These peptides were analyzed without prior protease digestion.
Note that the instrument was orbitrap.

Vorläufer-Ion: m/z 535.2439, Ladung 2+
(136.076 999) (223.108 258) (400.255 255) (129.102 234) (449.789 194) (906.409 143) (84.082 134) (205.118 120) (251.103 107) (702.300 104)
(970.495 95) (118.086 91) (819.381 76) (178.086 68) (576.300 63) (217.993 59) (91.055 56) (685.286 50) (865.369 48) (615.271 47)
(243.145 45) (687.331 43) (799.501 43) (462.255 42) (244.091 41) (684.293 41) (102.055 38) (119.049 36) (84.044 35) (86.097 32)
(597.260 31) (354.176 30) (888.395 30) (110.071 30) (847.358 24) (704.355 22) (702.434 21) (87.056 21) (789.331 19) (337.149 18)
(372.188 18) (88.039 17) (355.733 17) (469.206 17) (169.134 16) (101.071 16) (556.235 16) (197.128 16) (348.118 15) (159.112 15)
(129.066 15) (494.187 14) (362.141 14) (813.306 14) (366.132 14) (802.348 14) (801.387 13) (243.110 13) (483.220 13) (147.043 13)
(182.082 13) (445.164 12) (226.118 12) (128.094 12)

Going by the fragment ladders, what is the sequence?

Converting the precursor at m/z 535.2439 (2+) to neutral mass gives 1068.473 Da.

y ladder, read from the C-terminal end, beginning with water plus a proton (19.018):
y1 118.086: +99.068 = V
y2 205.118: +87.032 = S
y4 462.255: +257.137 = a gap consistent with E + K, or R + T
y5 576.300: +114.045 = N
y6 704.355: +128.055 = Q
y7 819.381: +115.026 = D
y8 906.409: +87.028 = S
Gap from the last y ion to MH+: 163.07 = Y

b ladder, starting at 1.007 for a proton, read from the N-terminus:
b2 251.103: +250.096 = a gap consistent with C + F, or S + Y
b3 366.132: +115.029 = D
b4 494.187: +128.055 = Q
b? 865.369: +371.182 = residues left unassigned
Last b -> MH+ - H2O (whole peptide): 186.10 = a gap consistent with S + V

Result: YSDQN[257.137 Da]SV, incomplete where a mass is shown.

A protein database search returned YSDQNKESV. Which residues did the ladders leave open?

257.137: KE, 257.138 by calculation
Total: 1068.472 Da calculated, 1068.473 Da from the precursor.

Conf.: 0.99
Annotated peaks:
y1 118.09
y2 205.12
y4 462.26
y5 576.30
y6 704.36
y7 819.38
y8 906.41
b2 251.10
b3 366.13
b4 494.19
b7 865.37
y6-NH3 687.33
y7-NH3 802.35
y8-H2O 888.40
b3-H2O 348.12
b7-H2O 847.36
a2 223.11
int. QN 243.11
int. NK 243.15
int. DQ 244.09
int. NKE-H2O 354.18
int. NKE 372.19
int. SDQN 445.16
E-H2O immonium 84.04
K-NH3 immonium 84.08
N immonium 87.06
D immonium 88.04
Q immonium 101.07
E immonium 102.06
Y immonium 136.08